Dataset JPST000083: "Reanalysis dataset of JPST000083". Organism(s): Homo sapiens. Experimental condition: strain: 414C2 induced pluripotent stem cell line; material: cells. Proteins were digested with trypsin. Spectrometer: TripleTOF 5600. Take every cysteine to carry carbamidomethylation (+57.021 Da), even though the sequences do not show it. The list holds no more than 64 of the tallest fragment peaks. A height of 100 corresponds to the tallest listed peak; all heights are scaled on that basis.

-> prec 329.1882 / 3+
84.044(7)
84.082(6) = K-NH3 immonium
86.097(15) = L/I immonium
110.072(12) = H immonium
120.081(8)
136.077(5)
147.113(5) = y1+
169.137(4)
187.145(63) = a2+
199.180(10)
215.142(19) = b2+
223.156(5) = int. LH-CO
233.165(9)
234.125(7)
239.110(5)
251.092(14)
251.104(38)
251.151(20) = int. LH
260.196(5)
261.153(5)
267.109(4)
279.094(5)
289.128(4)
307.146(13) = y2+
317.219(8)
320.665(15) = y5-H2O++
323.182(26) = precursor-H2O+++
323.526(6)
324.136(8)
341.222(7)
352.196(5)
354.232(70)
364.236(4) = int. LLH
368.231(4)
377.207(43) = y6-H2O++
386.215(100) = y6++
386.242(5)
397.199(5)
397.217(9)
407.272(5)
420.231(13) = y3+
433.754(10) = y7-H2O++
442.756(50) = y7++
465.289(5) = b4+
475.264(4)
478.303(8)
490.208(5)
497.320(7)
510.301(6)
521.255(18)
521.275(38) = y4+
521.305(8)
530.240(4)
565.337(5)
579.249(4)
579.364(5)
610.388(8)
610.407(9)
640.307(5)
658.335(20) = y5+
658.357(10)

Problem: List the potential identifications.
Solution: TLLHTLCK
Estimated confidence: 99%

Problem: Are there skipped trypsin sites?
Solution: No missed sites.

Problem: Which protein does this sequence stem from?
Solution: Cytoskeleton-associated protein 5 (CKAP5, Q14008), residues 1762 to 1769.

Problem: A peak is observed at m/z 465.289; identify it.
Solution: m/z: 465.289 | Ion: b4+ | Description: the first 4 residues (TLLH), charge 1+

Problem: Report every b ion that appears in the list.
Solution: b2 and b4.